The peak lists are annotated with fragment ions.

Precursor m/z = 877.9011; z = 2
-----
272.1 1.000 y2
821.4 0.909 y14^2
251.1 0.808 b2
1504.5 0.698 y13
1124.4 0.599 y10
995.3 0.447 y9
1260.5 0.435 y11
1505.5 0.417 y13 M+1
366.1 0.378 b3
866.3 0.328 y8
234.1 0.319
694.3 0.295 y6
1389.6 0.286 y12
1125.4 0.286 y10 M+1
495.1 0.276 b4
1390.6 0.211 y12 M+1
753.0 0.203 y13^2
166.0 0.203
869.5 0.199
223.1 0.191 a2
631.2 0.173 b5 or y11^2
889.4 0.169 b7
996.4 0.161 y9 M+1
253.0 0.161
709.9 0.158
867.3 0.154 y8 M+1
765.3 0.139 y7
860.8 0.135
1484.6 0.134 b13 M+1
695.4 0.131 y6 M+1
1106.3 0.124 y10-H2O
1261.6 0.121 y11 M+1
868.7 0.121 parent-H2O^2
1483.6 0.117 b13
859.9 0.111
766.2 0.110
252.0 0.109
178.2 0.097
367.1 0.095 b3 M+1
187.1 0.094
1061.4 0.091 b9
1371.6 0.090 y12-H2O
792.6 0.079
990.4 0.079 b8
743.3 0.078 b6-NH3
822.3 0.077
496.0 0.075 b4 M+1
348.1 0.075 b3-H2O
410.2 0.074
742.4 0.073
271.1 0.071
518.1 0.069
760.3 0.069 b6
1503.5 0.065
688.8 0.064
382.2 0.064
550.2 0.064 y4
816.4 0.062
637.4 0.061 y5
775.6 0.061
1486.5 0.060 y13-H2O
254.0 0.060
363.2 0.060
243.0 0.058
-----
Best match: LHDEK[Label:13C(6)15N(2)]EETAGSYDSR[Label:13C(6)15N(4)] (prob. 0.99)
Mods: a heavy SILAC label on K5 and a heavy SILAC label on R15
Theoretical neutral mass: 1753.7874 Da
Mass error: +0.1 ppm
Backbone bonds with an ion: 12 of 14

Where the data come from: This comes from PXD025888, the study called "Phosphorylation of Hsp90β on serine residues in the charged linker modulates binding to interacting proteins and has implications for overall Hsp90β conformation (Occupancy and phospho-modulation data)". Sample: Homo sapiens. Mass spectrometer used: Orbitrap Fusion. Fragment masses are of low resolution, good to about 0.5 m/z.